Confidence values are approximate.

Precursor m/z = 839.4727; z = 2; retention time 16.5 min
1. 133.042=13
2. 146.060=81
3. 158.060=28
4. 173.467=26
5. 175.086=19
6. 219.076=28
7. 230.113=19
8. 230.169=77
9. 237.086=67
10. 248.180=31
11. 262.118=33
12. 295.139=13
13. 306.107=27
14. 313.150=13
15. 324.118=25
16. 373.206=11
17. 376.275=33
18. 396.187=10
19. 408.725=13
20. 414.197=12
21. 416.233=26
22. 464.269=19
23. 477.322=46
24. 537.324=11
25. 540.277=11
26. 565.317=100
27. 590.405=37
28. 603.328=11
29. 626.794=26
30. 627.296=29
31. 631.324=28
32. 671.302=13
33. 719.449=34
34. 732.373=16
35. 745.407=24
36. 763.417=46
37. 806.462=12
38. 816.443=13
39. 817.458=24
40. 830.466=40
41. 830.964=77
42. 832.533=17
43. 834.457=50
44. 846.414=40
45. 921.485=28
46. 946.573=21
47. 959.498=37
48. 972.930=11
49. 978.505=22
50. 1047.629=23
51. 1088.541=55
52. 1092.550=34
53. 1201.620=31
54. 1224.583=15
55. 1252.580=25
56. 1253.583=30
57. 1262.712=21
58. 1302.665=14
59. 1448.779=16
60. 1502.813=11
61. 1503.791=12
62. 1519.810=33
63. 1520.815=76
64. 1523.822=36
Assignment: [+229.1629]-GESQTNIEITK[+229.1629]
Estimated probability: 99%
Modified residues: a TMT 6/10/11-plex tag on the N-terminus and a TMT 6/10/11-plex tag on K11; Chemical formula: C66[13C]8H126N16[15N]2O25; Calculated monoisotopic mass: 1676.9351 Da; Precursor error: -2.5 ppm; Matched intensity: 36%; Source protein: T-complex protein 1 subunit gamma (CTHT_0002430, G0RZC0); Protein positions: 272-282; Order taken from the database: G1-E2, S3-Q4
Annotation: 230.169 is intact tag, 376.275 is y1, 416.233 is b2, 477.322 is y2, 590.405 is y3, 603.328 is a4, 631.324 is b4, 719.449 is y4, 732.373 is b5, 830.466 is precursor-H2O²⁺, 830.964 is precursor-NH3²⁺, 832.533 is y5, 846.414 is b6, 946.573 is y6, 959.498 is b7, 1047.629 is y7, 1088.541 is b8, 1201.620 is b9, 1262.712 is y9, 1302.665 is b10

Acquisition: Derived from Thermochaetoides thermophila. Recorded for this sample: strain: CGMCC 3.17990; material: mycelium; medium: CCM medium; time: 3 days growth; temperature: 30, 50 and 55 °C mixed in one TMT set; fraction: 11. The peptides result from digestion with trypsin. Mass spectrometer Q Exactive Plus, fragmentation HCD.